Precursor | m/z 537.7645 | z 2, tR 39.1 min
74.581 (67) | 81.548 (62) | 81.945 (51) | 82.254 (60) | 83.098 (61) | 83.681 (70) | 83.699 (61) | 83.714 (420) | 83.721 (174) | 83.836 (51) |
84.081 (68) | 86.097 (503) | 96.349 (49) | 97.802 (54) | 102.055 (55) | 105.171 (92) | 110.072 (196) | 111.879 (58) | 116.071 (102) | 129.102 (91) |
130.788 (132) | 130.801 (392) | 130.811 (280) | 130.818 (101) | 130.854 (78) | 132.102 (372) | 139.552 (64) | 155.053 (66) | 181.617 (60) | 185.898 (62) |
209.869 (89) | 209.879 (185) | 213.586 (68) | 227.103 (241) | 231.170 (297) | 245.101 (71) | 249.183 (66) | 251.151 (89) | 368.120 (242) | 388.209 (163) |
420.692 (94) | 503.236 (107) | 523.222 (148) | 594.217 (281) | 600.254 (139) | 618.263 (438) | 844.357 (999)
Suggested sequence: LHHDDPEVL
Conf.: 0.99
Mods: none
Precursor error: +0.3 ppm
Share of listed intensity explained: 50%
Cleavages seen: 6 of 8
Species: Homo sapiens
Measured neutral mass: 1073.514 Da
Fragment matches:
74.581 (67) = n/a | 81.548 (62) = n/a | 81.945 (51) = n/a | 82.254 (60) = n/a | 83.098 (61) = n/a | 83.681 (70) = n/a | 83.699 (61) = n/a | 83.714 (420) = n/a | 83.721 (174) = n/a | 83.836 (51) = n/a |
84.081 (68) = n/a | 86.097 (503) = L/I immonium | 96.349 (49) = n/a | 97.802 (54) = n/a | 102.055 (55) = E immonium | 105.171 (92) = n/a | 110.072 (196) = H immonium | 111.879 (58) = n/a | 116.071 (102) = n/a | 129.102 (91) = n/a |
130.788 (132) = n/a | 130.801 (392) = n/a | 130.811 (280) = n/a | 130.818 (101) = n/a | 130.854 (78) = n/a | 132.102 (372) = y1 | 139.552 (64) = n/a | 155.053 (66) = n/a | 181.617 (60) = n/a | 185.898 (62) = n/a |
209.869 (89) = n/a | 209.879 (185) = n/a | 213.586 (68) = n/a | 227.103 (241) = internal PE | 231.170 (297) = y2 | 245.101 (71) = n/a | 249.183 (66) = n/a | 251.151 (89) = b2 | 368.120 (242) = internal HDD | 388.209 (163) = b3 |
420.692 (94) = n/a | 503.236 (107) = b4 | 523.222 (148) = n/a | 594.217 (281) = n/a | 600.254 (139) = b5-H2O | 618.263 (438) = b5 | 844.357 (999) = b7

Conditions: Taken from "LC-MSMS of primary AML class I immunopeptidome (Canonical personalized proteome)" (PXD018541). Organism(s): Homo sapiens. Experimental condition: material: leukemic blasts; clinical group: acute myeloid leukemia; extract: MHC class I peptides. Proteolytic digestion was not part of the sample preparation. Instrument: Q Exactive HF.